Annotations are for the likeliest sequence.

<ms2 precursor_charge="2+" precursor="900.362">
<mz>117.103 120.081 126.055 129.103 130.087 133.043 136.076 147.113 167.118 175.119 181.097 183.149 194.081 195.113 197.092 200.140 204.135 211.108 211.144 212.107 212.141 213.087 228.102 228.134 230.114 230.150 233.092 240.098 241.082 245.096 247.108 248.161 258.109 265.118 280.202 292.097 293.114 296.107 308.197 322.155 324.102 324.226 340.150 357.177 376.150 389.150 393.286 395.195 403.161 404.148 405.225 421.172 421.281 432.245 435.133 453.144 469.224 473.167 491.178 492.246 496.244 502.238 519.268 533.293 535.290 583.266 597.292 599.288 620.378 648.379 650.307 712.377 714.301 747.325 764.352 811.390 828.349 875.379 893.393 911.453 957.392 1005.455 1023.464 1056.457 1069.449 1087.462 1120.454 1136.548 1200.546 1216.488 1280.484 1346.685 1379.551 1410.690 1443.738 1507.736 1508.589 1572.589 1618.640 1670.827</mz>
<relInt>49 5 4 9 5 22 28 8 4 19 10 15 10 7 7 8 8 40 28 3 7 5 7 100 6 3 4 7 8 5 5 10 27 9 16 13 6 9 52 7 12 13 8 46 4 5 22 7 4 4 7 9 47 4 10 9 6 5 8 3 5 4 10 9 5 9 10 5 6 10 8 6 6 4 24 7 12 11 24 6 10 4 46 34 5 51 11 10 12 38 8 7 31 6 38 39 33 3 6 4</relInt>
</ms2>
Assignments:
228.13  b2
357.18  b3
211.11  b2-NH3
1216.49  y9-CH4SO
1056.46  y8-CH4SO
1508.59  y11-CH4SO
1379.55  y10-CH4SO
136.08  imm Y
764.35  y6-CH4SO
893.39  y7-CH4SO
133.04  imm C(cam)
175.12  y1
828.35  y6
1120.45  y8
519.27  y4-CH4SO
957.39  y7
435.13  int EYC(cam)-H2O
453.14  int EYC(cam)
421.17  int QEY
583.27  y4
650.31  y5-CH4SO
1280.48  y9
340.15  b3-NH3
200.14  a2
405.23  y3-CH4SO
322.16  y2
469.22  y3
714.30  y5
120.08  imm F
403.16  int QEY-H2O
1572.59  y11
Possible identities:
- VQEYC(cam)YENMNFM(ox)R | 99%
Calculated mass: 1798.7113 Da; Intensity explained: 42%; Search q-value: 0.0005; Observed mass: 1798.709 Da; Residues the ladder does not order: V1-Q2

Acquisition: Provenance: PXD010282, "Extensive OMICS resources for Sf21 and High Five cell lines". Organisms in this study: Spodoptera frugiperda and Trichoplusia ni. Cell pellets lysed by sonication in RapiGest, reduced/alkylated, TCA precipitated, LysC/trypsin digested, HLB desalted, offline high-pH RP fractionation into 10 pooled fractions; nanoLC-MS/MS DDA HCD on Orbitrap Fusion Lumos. Conditions of this sample: strain: Sf21; material: cells; extract: tryptic peptides, high pH reversed-phase prefractionated; method: MaxQuant Andromeda peak list, HCD FTMS. Protein digestion was performed with trypsin. Where isotope peaks gave a fragment's charge, it was converted to its singly charged m/z.